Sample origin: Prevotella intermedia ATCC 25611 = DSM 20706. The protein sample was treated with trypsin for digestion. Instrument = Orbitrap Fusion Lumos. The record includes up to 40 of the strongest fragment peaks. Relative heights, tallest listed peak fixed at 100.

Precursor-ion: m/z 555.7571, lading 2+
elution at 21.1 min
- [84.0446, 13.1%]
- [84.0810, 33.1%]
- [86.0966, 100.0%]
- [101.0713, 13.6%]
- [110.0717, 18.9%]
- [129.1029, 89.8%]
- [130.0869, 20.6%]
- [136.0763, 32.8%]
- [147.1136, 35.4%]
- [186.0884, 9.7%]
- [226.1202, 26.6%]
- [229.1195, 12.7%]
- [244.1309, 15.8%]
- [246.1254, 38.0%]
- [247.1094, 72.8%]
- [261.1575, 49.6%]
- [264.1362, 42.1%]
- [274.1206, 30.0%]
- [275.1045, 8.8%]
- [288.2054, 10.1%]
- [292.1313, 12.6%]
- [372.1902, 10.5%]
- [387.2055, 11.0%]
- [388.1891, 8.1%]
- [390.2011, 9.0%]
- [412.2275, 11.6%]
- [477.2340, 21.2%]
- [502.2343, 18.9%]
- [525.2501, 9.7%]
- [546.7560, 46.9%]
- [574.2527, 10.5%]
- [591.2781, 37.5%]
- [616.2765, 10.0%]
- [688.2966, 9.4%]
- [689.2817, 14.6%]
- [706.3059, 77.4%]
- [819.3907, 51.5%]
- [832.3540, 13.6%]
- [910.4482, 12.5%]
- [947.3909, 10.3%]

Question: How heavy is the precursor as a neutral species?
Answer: First m/z − 1.00728, then × 2: 1109.500 Da.

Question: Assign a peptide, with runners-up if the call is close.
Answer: QYLDNSENK - high, 99%

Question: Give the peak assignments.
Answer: 84.0446 (imm(E-H2O)) | 84.0810 (imm(K-NH3)) | 86.0966 (imm(L/I)) | 101.0713 (a1) | 129.1029 (y1-H2O) | 130.0869 (y1-NH3) | 136.0763 (imm(Y)) | 147.1136 (y1) | 229.1195 (internal-LD) | 244.1309 (y2-NH3) | 261.1575 (y2) | 264.1362 (a2) | 274.1206 (b2-H2O) | 275.1045 (b2-NH3) | 292.1313 (b2) | 372.1902 (y3-H2O) | 387.2055 (b3-H2O) | 388.1891 (b3-NH3) | 390.2011 (y3) | 477.2340 (y4) | 502.2343 (b4-H2O) | 546.7560 (prec-H2O(2+)) | 574.2527 (y5-NH3) | 591.2781 (y5) | 616.2765 (b5-H2O) | 688.2966 (y6-H2O) | 689.2817 (y6-NH3) | 706.3059 (y6) | 819.3907 (y7) | 832.3540 (b7-H2O)

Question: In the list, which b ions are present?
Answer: b2.